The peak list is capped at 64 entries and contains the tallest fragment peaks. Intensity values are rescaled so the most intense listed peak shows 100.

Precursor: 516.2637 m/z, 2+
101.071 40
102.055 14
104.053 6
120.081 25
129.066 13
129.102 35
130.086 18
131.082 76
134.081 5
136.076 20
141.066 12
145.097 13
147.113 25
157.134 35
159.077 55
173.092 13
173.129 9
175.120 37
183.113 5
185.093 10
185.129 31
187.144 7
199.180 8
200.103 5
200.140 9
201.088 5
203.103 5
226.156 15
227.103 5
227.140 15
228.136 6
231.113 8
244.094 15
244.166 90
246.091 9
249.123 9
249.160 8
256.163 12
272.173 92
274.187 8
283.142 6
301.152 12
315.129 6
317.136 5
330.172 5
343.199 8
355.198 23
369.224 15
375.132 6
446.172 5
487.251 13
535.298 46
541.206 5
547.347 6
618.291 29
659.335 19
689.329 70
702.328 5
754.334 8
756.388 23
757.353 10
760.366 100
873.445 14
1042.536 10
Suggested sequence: SAIAAMNEPK (confident)
Mods: none | Formula: C43H74N12O15S | Calculated monoisotopic mass: 1030.5117 Da | Bond coverage: 7 of 9 | Source protein: Heterochromatin protein 1-binding protein 3 (HP1BP3, Q5SSJ5) | Protein positions: 348-357 | Observed mass: 1030.513 Da | Peptide ends: one end was not made by the enzyme | Residues the ladder does not order: S1-A2, N7-E8
Fragment matches: 102.055 imm E | 104.053 imm M | 129.102 y1-H2O | 130.086 y1-NH3 | 131.082 a2 | 141.066 b2-H2O | 147.113 y1 | 157.134 AI-CO internal | 159.077 b2 | 185.129 AI internal | 226.156 y2-H2O | 227.103 EP internal | 227.140 y2-NH3 | 244.094 NE internal | 244.166 y2 | 246.091 MN internal | 343.199 b4 | 355.198 y3-H2O | 375.132 MNE internal | 446.172 AMNE internal | 487.251 y4 | 618.291 y5 | 689.329 y6 | 760.366 y7 | 873.445 y8

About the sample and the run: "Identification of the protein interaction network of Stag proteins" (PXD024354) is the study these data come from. Sample source (organism): Homo sapiens. Proteolysis: trypsin. The spectra were recorded on Q Exactive. Peaks come from MaxQuant's processed lists, in which most multiply charged fragments are given as 1+.